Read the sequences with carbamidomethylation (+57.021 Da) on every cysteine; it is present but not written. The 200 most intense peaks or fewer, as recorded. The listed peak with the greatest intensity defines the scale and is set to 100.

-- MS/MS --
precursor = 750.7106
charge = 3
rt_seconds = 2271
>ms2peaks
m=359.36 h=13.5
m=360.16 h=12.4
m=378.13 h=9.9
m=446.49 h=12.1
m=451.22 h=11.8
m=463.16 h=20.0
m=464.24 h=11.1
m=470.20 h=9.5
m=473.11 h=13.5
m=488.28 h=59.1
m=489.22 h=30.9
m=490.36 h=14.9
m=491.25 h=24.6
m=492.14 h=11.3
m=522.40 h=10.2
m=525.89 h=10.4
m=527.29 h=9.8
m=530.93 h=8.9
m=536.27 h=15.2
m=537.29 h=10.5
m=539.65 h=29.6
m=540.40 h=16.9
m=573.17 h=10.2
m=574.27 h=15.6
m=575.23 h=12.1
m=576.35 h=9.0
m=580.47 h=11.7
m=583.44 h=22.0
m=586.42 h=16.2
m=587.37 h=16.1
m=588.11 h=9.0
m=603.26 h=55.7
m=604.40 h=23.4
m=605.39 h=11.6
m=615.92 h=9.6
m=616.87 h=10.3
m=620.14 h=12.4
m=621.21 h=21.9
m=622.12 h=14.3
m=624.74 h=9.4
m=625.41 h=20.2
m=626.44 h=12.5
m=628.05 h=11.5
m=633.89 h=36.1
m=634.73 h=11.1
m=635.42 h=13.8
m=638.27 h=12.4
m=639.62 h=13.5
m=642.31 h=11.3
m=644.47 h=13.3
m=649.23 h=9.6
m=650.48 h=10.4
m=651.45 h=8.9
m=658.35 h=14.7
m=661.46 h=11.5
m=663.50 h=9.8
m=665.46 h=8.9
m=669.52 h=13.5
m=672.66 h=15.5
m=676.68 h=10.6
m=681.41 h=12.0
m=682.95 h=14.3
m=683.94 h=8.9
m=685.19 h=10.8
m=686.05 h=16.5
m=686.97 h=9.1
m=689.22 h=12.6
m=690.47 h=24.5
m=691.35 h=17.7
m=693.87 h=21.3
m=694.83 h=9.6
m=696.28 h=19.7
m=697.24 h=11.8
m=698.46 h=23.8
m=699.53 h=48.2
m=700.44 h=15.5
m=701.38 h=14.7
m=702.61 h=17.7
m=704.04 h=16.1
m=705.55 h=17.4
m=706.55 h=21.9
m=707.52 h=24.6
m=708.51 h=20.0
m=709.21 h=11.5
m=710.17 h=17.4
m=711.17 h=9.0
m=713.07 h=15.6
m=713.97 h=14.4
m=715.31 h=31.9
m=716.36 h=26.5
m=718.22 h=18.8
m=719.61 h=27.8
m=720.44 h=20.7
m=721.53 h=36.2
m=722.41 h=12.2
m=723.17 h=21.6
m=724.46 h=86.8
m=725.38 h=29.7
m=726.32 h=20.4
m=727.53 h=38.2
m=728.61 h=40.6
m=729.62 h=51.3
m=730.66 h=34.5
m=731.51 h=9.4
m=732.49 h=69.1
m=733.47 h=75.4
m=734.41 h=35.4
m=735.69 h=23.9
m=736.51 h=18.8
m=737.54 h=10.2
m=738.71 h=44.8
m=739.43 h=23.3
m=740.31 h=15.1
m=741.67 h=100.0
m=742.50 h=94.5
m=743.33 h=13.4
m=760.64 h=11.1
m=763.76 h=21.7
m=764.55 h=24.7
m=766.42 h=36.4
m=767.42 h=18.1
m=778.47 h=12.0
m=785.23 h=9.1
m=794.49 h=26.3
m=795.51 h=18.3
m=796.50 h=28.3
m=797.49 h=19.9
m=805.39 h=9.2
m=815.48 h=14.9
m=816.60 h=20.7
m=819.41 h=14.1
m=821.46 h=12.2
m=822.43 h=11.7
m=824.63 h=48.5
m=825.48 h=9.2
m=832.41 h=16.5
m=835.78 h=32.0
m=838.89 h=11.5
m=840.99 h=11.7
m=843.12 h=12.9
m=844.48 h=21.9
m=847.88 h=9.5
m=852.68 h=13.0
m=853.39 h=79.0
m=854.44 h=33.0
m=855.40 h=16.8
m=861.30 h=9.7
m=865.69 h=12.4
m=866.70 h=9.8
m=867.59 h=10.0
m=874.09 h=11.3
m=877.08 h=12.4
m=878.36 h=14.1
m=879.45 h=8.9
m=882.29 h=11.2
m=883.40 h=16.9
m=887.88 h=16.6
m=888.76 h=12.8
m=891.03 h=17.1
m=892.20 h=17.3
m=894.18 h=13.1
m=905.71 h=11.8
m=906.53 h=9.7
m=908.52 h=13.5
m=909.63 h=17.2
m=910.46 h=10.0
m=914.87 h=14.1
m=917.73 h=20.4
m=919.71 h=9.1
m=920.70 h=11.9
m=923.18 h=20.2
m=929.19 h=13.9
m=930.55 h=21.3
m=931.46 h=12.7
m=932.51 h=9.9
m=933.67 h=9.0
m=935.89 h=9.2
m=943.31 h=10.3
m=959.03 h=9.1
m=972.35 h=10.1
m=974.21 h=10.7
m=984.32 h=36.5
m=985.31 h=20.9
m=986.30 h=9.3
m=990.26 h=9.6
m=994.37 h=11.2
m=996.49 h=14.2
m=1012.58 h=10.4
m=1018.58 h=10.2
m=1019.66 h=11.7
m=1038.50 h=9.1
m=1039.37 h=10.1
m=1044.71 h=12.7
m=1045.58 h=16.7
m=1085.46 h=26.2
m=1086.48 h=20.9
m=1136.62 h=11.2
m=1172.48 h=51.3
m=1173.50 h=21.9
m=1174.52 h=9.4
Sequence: GRKEPGVPASVSTMSYGELER
Probability: 99%
Mods: none; Intensity explained: 19%; Protein match: Myosin-14 (Myh14, Q6URW6); Location: 220-240; Taxon: Mus musculus; Precursor neutral mass: 2249.110 Da
Ions assigned:
- y5, 603.26
- y5 iso1, 604.40
- b13++, 633.89
- b14++, 699.53
- y13++, 715.31
- b7, 724.46
- b7 iso1, 725.38
- y6, 766.42
- y6 iso1, 767.42
- b8, 821.46
- b16++, 824.63
- y7, 853.39
- y7 iso1, 854.44
- y8, 984.32
- y8 iso1, 985.31
- y9, 1085.46
- y9 iso1, 1086.48
- y10, 1172.48
- y10 iso1, 1173.50

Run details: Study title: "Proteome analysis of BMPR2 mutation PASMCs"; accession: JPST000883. Material from Mus musculus was analysed. Sample conditions: material: pulmonary artery smooth muscle cells; treatment: hypoxia. Proteins were proteolysed with trypsin. Analysis was carried out on Orbitrap Fusion ETD. Low-resolution MS/MS; allow 0.5 m/z on fragment masses.